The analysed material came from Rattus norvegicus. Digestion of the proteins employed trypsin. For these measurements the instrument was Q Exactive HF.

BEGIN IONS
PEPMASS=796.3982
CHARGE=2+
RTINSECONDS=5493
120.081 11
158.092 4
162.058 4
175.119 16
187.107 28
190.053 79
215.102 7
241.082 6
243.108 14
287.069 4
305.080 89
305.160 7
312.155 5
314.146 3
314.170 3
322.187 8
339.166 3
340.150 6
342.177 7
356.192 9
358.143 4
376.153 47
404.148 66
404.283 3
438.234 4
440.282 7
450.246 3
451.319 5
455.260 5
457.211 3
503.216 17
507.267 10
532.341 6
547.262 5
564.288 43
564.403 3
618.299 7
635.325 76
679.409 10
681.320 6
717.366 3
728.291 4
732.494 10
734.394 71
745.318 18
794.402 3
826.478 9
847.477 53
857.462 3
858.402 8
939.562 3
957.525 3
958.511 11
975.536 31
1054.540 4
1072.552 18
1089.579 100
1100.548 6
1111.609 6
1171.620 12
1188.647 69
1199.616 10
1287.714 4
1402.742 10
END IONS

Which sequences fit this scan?
(ac)-M(ox)DVVNQLVAGGQFR
Estimated confidence: near certain, 99%
Close rivals: none found

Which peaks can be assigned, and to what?
y1+ at 175.119; y2+ at 322.187; y3+ at 450.246; y4+ at 507.267; y5+ at 564.288; y6+ at 635.325; y7+ at 734.394; y8+ at 847.477; y9+ at 975.536; y10+ at 1089.579; y11+ at 1188.647; y12+ at 1287.714; y13+ at 1402.742; b1+ at 190.053; b2+ at 305.080; b3+ at 404.148; b4+ at 503.216; b6+ at 745.318; b7+ at 858.402; y1-NH3+ at 158.092; y2-NH3+ at 305.160; y5-NH3+ at 547.262; y6-NH3+ at 618.299; y7-NH3+ at 717.366; y9-NH3+ at 958.511; y10-NH3+ at 1072.552; y11-NH3+ at 1171.620; b2-CH4SO+ at 241.082; b2-H2O+ at 287.069; b3-CH4SO+ at 340.150; b6-CH4SO+ at 681.320; b6-NH3+ at 728.291; b7-CH4SO+ at 794.402; a1+ at 162.058; a3+ at 376.153; int. DV-CO at 187.107; int. DV at 215.102; int. NQ at 243.108; int. AGGQ at 314.146; int. DVV at 314.170; int. VNQ at 342.177; int. NQL at 356.192; int. VNQL at 455.260; Imm-F at 120.081

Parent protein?
Synaptophysin (Syp, P07825), residues 1 to 14.

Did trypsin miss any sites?
No missed sites.

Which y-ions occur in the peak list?
y1, y2, y3, y4, y5, y6, y7, y8, y9, y10, y11, y12 and y13.

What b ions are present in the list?
b1, b2, b3, b4, b6 and b7.